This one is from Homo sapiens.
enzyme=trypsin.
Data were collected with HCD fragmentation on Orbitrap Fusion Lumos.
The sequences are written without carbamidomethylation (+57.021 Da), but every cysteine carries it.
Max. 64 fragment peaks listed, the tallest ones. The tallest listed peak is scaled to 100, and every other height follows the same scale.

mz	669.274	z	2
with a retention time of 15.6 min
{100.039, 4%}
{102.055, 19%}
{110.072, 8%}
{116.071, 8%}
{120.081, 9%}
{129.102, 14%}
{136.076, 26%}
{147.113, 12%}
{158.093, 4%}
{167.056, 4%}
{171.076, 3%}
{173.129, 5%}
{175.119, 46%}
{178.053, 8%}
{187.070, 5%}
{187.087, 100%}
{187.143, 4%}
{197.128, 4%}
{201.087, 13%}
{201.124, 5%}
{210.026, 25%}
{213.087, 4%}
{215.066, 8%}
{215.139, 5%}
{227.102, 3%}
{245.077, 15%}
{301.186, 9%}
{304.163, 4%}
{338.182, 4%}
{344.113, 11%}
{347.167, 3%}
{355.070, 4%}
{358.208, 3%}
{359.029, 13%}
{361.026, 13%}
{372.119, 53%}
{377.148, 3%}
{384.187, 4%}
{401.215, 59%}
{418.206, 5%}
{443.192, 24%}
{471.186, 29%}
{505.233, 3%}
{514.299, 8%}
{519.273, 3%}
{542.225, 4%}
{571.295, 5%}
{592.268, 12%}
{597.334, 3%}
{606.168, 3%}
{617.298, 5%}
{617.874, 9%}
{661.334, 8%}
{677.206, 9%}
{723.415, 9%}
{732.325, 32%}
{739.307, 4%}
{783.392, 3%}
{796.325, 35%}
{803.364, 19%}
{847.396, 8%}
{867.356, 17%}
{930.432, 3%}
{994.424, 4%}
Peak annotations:
175.119 → y1
304.163 → y2
401.215 → y3
514.299 → y4
661.334 → y5
847.396 → y7
994.424 → y8
100.039 → b1
215.066 → b2
344.113 → b3
606.168 → b5
677.206 → b6
158.093 → y1-NH3
384.187 → y3-NH3
597.334 → y5-CH4SO
930.432 → y8-CH4SO
187.070 → a2
102.055 → imm E
Possible peptides:
1. [Acetyl]-GDEM[Oxidation]DAM[Oxidation]IPER, probability 99%
Elemental formula: C52H84N14O23S2; Calculated mass: 1336.5275 Da; Species: Homo sapiens; Observed mass: 1336.533 Da; Stretches of unproven order: none